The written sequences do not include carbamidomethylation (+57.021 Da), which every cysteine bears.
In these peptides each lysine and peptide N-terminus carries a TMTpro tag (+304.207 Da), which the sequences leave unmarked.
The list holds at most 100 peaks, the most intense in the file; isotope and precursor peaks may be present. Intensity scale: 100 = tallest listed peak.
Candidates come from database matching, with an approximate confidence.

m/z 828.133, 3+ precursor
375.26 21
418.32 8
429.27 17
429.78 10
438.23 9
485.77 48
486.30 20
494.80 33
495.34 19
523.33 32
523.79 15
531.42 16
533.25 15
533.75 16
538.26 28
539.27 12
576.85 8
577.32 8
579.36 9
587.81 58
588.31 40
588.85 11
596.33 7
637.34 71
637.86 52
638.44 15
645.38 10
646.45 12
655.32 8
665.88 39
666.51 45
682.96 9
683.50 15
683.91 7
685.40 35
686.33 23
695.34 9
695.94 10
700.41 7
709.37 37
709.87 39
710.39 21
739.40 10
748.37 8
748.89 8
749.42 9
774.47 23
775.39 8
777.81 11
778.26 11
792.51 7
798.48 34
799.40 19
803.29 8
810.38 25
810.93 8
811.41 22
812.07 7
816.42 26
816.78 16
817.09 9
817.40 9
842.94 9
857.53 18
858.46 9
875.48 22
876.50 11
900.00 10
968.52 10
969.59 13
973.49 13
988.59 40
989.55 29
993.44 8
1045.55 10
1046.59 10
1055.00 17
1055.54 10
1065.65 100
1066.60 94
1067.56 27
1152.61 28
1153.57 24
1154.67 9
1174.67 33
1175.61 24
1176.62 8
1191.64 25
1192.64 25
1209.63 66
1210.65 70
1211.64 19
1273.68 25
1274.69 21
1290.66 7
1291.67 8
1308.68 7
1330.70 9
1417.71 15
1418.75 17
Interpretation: LLNETLGEVGSPGLLFYSLR (almost certain, 99%)
PTMs: only the fixed ones | Chemical formula: C108[13C]7H185N25[15N]2O33 | Monoisotopic mass: 2481.3804 Da | Bonds covered: 15 of 19 | Protein match: Importin-4 (IPO4, Q8TEX9) | Order not shown by the fragments: G7-E8, G13-L14, S18-R20
Annotated peaks:
ion	m/z
y3	375.26
b1	418.32
b2	531.42
y4	538.26
y4+i	539.27
y10^2	577.32
y11-18^2	596.33
b3	645.38
y12^2	655.32
b10^2	665.88
y5	685.40
b11-18^2	700.41
b11^2	709.87
y14^2	748.37
b12-18^2	748.89
b4	774.47
b4+i	775.39
y6	798.48
y6+i	799.40
b14^2	842.94
b5-18	857.53
b5	875.48
b5+i	876.50
b15^2	900.00
y8	968.52
b6	988.59
b6+i	989.55
b7 or b17-18^2	1045.55
y9	1065.65
y10	1152.61
y10+i	1153.57
b8	1174.67
b8+i	1175.61
y11	1209.63
b9	1273.68
b9+i	1274.69
y12-18	1290.66
y12-17	1291.67
y12	1308.68
b10	1330.70
b11	1417.71

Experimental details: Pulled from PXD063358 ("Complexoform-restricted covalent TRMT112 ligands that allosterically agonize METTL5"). The sample under study is from Homo sapiens. Chemical proteomic (activity-based protein profiling) study of bicyclopyrrolidine acrylamide stereoprobes to find proteins they engage stereoselectively in human cancer cells, leading to a TRMT112 ligand that acts only in the METTL5 complex. These runs are fractions of one TMT multiplex from protein-directed ABPP in Ramos cells pretreated with non-alkyne competitors or DMSO and then with stereomatched alkyne probes. Sample conditions: strain: Ramos; material: cells; extract: streptavidin enrichment of probe-labelled proteins (protein-directed ABPP); method: TMT multiplex, MS3, Orbitrap; multiplexed conditions: DMSO or competitors FWG-1A, FWG-1B, FWG-2A, FWG-2B (50 µM, 3 h) followed by alkyne probes FWG-3A, FWG-3B, FWG-4A, FWG-4B (10 µM, 1 h); fraction: 10. The peptides result from digestion with trypsin. The technique used to fragment the peptides was CID. Fragment m/z values are accurate only to about 0.5.